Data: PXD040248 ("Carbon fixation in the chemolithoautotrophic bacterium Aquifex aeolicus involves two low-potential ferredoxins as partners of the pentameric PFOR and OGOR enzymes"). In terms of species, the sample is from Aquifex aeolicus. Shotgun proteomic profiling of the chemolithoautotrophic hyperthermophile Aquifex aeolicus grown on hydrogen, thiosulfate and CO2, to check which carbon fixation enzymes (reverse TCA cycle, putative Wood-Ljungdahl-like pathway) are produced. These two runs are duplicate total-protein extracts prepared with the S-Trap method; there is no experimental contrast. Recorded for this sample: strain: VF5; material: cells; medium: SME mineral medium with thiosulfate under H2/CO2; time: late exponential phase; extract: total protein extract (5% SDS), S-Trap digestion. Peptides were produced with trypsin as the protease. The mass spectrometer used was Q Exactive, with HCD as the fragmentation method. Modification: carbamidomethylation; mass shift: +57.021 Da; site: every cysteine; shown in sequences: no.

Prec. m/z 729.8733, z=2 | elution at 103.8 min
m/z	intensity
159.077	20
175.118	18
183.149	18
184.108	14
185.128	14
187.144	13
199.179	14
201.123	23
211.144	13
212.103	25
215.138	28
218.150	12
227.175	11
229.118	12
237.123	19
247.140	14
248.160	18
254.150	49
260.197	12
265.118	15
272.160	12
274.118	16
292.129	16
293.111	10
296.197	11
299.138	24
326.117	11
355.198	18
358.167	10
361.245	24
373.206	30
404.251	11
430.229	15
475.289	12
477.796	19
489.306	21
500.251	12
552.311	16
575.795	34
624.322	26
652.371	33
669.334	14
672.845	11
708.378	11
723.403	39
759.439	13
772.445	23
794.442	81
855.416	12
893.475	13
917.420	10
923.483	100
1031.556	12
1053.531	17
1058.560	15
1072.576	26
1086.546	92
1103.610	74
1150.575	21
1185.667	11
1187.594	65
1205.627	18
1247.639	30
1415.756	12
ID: GTLTYEAAYQLTK, 0.90
Precursor mass error: -5.6 ppm | Intensity explained: 48% | Cleavages seen: 10 of 12 | Precursor neutral mass: 1457.732 Da | Specificity: one end was not made by the enzyme
Matched peaks:
y8: 923.483
y9: 1086.546
y7: 794.442
y10: 1187.594
b3-18: 254.150
y6: 723.403
y5: 652.371
b4: 373.206
TL internal: 215.138
y3: 361.245
y4: 489.306
b2: 159.077
TY-28 internal: 237.123
b4-18: 355.198
y2: 248.160
YQ internal: 292.129
TY internal: 265.118
TL-28 internal: 187.144
b3: 272.160
YE internal: 293.111